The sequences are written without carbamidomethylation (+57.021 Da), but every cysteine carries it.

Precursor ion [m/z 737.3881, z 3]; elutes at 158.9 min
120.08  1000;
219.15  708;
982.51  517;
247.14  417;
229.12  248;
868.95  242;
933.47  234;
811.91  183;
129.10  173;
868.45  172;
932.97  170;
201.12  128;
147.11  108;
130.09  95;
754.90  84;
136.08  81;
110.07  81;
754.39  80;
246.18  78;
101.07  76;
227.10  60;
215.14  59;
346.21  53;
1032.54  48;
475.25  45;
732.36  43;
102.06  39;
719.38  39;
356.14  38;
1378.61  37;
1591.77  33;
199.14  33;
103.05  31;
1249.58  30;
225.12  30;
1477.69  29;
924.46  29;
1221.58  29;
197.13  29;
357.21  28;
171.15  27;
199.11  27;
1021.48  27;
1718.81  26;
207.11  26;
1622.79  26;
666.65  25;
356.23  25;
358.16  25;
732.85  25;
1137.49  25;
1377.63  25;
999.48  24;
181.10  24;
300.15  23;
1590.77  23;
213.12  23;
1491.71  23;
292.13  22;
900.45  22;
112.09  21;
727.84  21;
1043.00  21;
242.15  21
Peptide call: FVVEIDAYQFRPEEIQVK (confidence 0.90)
Matched intensity: 85%; Backbone bonds with an ion: 7 of 17; Protein: BMA-HSP-43, isoform a (Bma-hsp-43, A0A1P6CGY2); Location: 120-137
Peak labels: Q immonium = 101.07 | E immonium = 102.06 | R-NH3 immonium = 112.09 | F immonium = 120.08 | y1-H2O = 129.10 | y1-NH3 = 130.09 | Y immonium = 136.08 | y1 = 147.11 | int VV-CO = 171.15 | int PE-CO = 199.11 | int VV = 199.14 | int VE-CO = 201.12 | a2 = 219.15 | int PE = 227.10 | int VE = 229.12 | int IQ = 242.15 | y2 = 246.18 | b2 = 247.14 | int YQ = 292.13 | int IDA = 300.15 | b3 = 346.21 | int PEE = 356.14 | y3-H2O = 356.23 | y3-NH3 = 357.21 | int EID = 358.16 | b4 = 475.25 | y12++ = 754.39 | y12++ iso1 = 754.90 | y13++ = 811.91 | y14++ = 868.45 | y14++ iso1 = 868.95 | y15-NH3++ = 924.46 | y15++ = 932.97 | y15++ iso1 = 933.47 | y16++ = 982.51

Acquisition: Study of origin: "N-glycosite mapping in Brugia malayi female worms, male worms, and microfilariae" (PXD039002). Species: Brugia malayi. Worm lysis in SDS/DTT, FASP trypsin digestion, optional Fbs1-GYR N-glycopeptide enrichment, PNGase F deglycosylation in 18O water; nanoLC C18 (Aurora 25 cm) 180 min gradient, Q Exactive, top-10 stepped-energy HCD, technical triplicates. Recorded for this sample: material: whole worms; time: adult male; treatment: PNGase F deglycosylation in 18O water; extract: total tryptic peptides (no enrichment). The digest was prepared with trypsin. The instrument used was Q Exactive.